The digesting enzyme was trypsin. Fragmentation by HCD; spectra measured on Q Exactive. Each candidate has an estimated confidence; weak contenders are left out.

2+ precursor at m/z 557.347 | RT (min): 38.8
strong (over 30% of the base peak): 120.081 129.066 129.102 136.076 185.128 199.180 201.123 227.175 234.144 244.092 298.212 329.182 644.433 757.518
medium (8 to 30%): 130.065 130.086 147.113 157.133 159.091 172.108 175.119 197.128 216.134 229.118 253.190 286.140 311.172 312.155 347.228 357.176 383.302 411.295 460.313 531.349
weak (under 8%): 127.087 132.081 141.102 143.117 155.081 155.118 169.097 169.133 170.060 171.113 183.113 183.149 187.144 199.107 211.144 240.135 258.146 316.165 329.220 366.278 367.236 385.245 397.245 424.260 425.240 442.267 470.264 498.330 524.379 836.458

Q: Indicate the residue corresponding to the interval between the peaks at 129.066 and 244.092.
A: Gap 115.026: aspartate (D), residue mass 115.027.

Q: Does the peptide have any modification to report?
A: The answer is no.

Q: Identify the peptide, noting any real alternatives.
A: AGDIIIALISK - confident, 99%

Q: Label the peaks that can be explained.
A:
129.066 → b2
129.102 → y1-H2O
130.086 → y1-NH3
147.113 → y1
216.134 → y2-H2O
234.144 → y2
244.092 → b3
286.140 → internal-GDI
298.212 → internal-IIA
329.182 → a4
329.220 → y3-H2O
347.228 → y3
357.176 → b4
385.245 → internal-ALIS
411.295 → internal-IIIA
442.267 → a5
460.313 → y4
470.264 → b5
531.349 → y5
644.433 → y6
757.518 → y7